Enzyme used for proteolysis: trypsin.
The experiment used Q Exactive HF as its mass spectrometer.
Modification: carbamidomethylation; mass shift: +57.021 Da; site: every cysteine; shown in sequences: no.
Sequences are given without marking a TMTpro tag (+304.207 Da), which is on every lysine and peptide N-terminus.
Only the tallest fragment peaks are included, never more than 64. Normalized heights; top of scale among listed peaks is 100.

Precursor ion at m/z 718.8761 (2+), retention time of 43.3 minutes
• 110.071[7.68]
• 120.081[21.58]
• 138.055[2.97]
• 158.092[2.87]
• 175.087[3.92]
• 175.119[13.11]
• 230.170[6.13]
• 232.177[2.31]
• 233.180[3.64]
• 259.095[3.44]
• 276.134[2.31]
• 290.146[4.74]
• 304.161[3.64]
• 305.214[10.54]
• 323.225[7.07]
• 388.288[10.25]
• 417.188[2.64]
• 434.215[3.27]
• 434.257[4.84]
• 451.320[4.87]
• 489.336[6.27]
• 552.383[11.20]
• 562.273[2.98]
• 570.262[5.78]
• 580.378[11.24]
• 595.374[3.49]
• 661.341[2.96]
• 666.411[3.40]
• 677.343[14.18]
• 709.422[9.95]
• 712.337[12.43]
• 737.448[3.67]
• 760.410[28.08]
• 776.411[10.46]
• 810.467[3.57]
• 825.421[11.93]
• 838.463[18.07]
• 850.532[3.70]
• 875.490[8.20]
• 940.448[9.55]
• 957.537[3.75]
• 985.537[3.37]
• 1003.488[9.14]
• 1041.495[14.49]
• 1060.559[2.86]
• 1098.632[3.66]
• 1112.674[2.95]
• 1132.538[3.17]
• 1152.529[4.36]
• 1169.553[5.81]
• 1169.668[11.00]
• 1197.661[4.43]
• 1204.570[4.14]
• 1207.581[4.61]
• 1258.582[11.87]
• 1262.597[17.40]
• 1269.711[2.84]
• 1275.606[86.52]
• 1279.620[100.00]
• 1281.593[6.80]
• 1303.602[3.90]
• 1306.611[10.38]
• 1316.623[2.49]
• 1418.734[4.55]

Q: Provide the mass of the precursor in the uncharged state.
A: 1435.738 Da; that is (m/z − 1.00728) times 2.

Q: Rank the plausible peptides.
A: {"EQDVVQGW(+15.99)R": "fairly high"}

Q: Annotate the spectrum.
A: y1 at 175.119, y3 at 434.215, y4 at 562.273, y5 at 661.341, y6 at 760.410, y8 at 1003.488, b1 at 434.257, b3 at 677.343, b4 at 776.411, b7 at 1060.559, y1-NH3 at 158.092, y3-NH3 at 417.188, b6-H2O at 985.537, whole tag at 305.214

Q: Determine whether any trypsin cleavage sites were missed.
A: No missed sites.